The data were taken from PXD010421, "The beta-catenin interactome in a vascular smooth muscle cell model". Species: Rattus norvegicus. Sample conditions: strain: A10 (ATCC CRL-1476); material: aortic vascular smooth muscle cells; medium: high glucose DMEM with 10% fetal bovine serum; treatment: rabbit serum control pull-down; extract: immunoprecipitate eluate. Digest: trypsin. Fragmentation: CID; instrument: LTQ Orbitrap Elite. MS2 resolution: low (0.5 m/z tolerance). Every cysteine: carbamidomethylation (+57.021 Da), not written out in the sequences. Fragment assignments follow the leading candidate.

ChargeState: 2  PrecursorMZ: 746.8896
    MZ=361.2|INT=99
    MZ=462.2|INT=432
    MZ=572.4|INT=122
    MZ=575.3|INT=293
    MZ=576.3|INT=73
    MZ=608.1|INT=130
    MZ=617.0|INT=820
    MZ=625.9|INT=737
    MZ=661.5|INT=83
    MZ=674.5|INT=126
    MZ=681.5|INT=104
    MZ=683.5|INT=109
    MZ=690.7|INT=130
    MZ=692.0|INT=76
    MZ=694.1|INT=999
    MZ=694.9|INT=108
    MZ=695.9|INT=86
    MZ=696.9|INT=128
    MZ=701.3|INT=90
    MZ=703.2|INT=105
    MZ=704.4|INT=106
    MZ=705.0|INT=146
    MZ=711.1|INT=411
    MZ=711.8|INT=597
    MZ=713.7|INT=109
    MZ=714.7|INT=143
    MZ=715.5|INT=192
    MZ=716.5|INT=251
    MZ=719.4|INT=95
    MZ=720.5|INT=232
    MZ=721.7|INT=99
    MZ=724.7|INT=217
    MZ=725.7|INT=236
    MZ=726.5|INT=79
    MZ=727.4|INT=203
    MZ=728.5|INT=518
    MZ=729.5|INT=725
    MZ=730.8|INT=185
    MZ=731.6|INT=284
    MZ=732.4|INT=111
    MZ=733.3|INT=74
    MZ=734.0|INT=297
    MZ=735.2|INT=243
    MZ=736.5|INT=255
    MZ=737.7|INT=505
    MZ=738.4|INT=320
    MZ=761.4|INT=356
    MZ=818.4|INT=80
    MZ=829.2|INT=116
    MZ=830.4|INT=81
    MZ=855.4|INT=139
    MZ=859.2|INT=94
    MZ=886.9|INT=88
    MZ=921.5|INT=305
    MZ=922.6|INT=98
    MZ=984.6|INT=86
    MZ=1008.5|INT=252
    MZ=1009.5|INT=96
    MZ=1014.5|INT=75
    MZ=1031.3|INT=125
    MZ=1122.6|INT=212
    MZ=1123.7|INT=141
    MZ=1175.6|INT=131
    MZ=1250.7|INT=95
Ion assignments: y(3) = 361.2 | y(4) = 462.2 | b(5) = 572.4 | y(5) = 575.3 | y(5)+i = 576.3 | y(11)^2 = 625.9 | y(6) = 674.5 | precursor-H2O^2 = 737.7 | y(7) = 761.4 | y(8) = 921.5 | y(8)+i = 922.6 | y(9) = 1008.5 | y(9)+i = 1009.5 | b(9)-NH3 = 1014.5 | b(9) = 1031.3 | y(10) = 1122.6 | y(10)+i = 1123.7 | y(11) = 1250.7
Rank 1: LEQNSCSVITTLK [0.99]
Theoretical neutral mass: 1491.7603 Da; Intensity explained: 29%; Bond coverage: 9 of 12; Protein's organism: Rattus norvegicus; Observed mass: 1491.765 Da